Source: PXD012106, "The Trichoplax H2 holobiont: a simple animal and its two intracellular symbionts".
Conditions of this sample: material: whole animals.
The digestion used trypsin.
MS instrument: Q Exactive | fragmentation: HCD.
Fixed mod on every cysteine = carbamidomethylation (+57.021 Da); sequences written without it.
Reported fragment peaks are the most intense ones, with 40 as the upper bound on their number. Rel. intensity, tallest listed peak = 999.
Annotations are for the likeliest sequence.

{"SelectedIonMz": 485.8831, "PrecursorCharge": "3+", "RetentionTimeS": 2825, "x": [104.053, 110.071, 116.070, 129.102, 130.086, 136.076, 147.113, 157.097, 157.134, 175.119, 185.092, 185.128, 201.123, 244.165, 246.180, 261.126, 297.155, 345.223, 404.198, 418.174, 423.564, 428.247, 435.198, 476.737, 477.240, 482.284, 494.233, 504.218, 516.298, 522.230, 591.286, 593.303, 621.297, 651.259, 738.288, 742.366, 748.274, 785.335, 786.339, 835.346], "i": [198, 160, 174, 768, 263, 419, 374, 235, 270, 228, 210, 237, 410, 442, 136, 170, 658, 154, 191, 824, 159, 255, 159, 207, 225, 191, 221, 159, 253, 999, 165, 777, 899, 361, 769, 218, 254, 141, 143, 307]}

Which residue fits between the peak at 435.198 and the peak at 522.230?
They sit 87.032 apart, and that matches serine (S) (residue mass 87.032).

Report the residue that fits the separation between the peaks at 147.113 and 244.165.
Peak-to-peak difference 97.052; matches proline (P), residue mass 97.053.

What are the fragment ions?
129.102: y1-H2O, 130.086: y1-NH3, 136.076: Y immonium, 147.113: y1, 157.097: int PS-CO, 185.092: int PS, 244.165: y2, 404.198: y3, 418.174: y7^2, 435.198: b3, 494.233: a4, 504.218: b4-H2O, 522.230: b4, 593.303: a5, 621.297: b5, 651.259: y5, 738.288: y6, 835.346: y7

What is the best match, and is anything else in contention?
{"YRDSVPSSCCPK": "99%"}

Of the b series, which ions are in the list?
b3, b4 and b5.

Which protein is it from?
Tetraspanin (TRIADDRAFT_52174, B3RLZ1, Trichoplax adhaerens), residues 169 to 180.